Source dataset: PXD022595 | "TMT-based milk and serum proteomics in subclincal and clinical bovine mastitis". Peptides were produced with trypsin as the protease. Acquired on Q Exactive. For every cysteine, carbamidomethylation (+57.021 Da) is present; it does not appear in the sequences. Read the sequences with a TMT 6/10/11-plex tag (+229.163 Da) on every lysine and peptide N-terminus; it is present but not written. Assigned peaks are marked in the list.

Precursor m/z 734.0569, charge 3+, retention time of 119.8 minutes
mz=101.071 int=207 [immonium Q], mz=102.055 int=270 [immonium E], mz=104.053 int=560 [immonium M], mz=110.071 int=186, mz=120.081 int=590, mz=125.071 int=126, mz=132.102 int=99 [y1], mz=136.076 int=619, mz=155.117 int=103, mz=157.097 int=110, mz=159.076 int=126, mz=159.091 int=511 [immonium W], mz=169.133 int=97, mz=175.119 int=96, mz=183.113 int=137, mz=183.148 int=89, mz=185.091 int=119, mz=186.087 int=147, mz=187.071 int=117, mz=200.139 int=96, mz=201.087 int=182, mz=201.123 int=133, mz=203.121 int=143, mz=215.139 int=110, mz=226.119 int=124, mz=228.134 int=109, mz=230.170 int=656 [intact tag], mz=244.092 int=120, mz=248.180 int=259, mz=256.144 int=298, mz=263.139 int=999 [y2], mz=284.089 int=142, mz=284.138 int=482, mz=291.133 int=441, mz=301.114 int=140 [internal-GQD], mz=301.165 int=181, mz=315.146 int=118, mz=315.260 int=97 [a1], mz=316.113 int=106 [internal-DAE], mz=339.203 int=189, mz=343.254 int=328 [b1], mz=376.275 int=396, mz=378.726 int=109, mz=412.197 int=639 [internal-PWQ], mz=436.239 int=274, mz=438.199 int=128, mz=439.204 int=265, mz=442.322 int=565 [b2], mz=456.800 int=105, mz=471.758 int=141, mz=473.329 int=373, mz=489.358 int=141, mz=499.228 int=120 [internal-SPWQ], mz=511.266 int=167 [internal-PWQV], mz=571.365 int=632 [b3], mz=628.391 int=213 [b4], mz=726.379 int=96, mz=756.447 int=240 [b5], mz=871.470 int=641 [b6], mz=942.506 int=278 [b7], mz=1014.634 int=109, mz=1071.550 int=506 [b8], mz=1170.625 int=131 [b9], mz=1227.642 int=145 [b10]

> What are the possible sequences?
IVEGQDAEVGLSPWQVML
Confidence: 0.99
Other candidates: none close

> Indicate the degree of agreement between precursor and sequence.
By calculation the m/z is 734.0556, which means an error of +1.8 ppm.

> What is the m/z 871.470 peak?
The ion b6 gives the peak at m/z 871.470; it corresponds to the first 6 residues (IVEGQD), charge 1+.

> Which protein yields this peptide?
Prothrombin (F2, P00735), residues 367 to 384.